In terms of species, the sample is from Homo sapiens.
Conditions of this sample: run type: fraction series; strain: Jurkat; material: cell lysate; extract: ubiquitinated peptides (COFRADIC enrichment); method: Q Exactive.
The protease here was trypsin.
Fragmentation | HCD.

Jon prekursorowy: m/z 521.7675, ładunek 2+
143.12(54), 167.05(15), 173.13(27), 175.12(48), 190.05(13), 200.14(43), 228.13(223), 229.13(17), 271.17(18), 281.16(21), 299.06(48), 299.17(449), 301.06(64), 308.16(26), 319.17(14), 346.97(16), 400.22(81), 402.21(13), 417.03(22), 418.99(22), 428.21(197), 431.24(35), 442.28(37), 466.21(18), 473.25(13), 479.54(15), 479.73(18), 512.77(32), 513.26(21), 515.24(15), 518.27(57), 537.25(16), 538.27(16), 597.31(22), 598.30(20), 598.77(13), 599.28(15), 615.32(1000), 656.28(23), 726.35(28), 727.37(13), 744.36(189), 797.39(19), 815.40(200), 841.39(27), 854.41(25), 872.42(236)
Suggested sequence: [Acetyl]-KGAEPSGGAAR
Confidence: high
Other candidates: none found
Molecular formula: C42H71N15O16 | Theoretical neutral mass: 1041.5203 Da | Mass error: +0.1 ppm | Source protein: Ubiquitin-conjugating enzyme E2 C (UBE2C, O00762) | Precursor neutral mass: 1041.520 Da | Order taken from the database: none
Fragment annotation:
143.12 → a1
175.12 → y1
200.14 → a2
228.13 → b2
281.16 → b3-H2O
299.17 → b3
308.16 → y7(2+)
400.22 → a4
428.21 → b4
431.24 → y5
518.27 → y6
597.31 → y7-H2O
598.30 → y7-NH3
615.32 → y7
726.35 → b8
744.36 → y8
797.39 → b9
815.40 → y9
854.41 → y10-H2O
872.42 → y10